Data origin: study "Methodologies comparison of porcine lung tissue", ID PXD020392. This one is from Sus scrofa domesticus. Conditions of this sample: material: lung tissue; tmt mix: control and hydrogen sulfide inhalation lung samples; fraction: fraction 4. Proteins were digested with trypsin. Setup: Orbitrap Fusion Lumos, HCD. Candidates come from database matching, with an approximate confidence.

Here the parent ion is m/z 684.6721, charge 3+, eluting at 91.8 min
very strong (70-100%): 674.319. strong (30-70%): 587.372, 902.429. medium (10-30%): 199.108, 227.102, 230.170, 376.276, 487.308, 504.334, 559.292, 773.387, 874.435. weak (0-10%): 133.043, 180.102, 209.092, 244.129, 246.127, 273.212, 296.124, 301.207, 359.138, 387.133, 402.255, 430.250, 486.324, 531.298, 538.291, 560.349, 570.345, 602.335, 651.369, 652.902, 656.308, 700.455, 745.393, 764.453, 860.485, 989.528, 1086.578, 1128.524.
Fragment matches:
376.28	y1
504.33	y2
651.37	y3
764.45	y4
301.21	b1
430.25	b2
559.29	b3
674.32	b4
773.39	b5
902.43	b6
1128.52	b8
486.32	y2-H2O
487.31	y2-NH3
587.37	y3-CH4SO
700.46	y4-CH4SO
860.49	y5-CH4SO
989.53	y6-CH4SO
1086.58	y7-CH4SO
656.31	b4-H2O
273.21	a1
402.26	a2
531.30	a3
745.39	a5
874.44	a6
199.11	internal EP-CO
209.09	internal EP-H2O
227.10	internal EP
387.13	internal PEC[Carbamidomethyl]
133.04	immonium C(cam)
230.17	cleaved tag
Likeliest peptide: [TMT6plex]-AEEDVEPEC[Carbamidomethyl]IM[Oxidation]QK[TMT6plex]
Confidence: very high, 99%
PTMs: a TMT 6/10/11-plex tag on the N-terminus, carbamidomethylation on C9, oxidation on M11 and a TMT 6/10/11-plex tag on K13 | Chemical formula: C80[13C]8H144N18[15N]2O31S2 | Calculated monoisotopic mass: 2050.9957 Da | Precursor error: -0.6 ppm | Explained intensity: 91% | Cleavages seen: 11 of 12 | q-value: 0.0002 | Order not fixed by the main ion series: P7-E8